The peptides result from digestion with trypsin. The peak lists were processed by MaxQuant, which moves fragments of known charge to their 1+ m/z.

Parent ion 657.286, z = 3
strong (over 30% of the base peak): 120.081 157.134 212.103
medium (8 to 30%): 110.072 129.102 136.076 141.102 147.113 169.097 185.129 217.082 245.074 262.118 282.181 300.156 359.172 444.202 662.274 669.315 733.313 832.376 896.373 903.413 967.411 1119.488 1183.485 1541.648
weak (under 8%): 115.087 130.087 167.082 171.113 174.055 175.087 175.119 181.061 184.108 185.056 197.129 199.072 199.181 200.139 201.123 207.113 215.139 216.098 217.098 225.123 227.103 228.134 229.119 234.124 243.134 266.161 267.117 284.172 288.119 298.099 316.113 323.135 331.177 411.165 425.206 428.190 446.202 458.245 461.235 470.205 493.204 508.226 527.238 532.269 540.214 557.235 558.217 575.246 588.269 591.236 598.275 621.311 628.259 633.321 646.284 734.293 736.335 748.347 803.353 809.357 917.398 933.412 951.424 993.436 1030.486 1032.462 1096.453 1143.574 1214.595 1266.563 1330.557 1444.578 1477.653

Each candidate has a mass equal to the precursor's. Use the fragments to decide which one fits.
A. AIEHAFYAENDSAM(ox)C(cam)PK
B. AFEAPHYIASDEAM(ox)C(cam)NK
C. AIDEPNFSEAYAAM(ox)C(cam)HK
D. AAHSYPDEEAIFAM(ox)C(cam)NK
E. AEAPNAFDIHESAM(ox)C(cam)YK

C: AIDEPNFSEAYAAM(ox)C(cam)HK. The number of matched b and y ions is 3 for A, 1 for B, 14 for C, 1 for D and 3 for E.

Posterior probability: 99%
Matched peaks: 147.113 (y1), 284.172 (y2), 444.202 (y3), 591.236 (y4), 662.274 (y5), 733.313 (y6), 896.373 (y7), 967.411 (y8), 1096.453 (y9), 1183.485 (y10), 1330.557 (y11), 1541.648 (y13), 185.129 (b2), 300.156 (b3), 129.102 (y1-H2O), 130.087 (y1-NH3), 266.161 (y2-H2O), 527.238 (y4-CH4SO), 598.275 (y5-CH4SO), 669.315 (y6-CH4SO), 832.376 (y7-CH4SO), 903.413 (y8-CH4SO), 1032.462 (y9-CH4SO), 540.214 (y9-NH3²⁺), 1119.488 (y10-CH4SO), 1266.563 (y11-CH4SO), 1477.653 (y13-CH4SO), 157.134 (a2), 184.108 (internal-PN-CO), 199.072 (internal-SE-H2O), 201.123 (internal-ID-CO), 212.103 (internal-PN), 217.082 (internal-SE), 227.103 (internal-EP), 229.119 (internal-ID), 234.124 (internal-NF-CO), 245.074 (internal-DE), 262.118 (internal-NF), 288.119 (internal-SEA), 298.099 (internal-C(cam)H), 359.172 (internal-PNF), 446.202 (internal-PNFS), 575.246 (internal-PNFSE), 646.284 (internal-PNFSEA), 110.072 (immonium H), 120.081 (immonium F), 136.076 (immonium Y)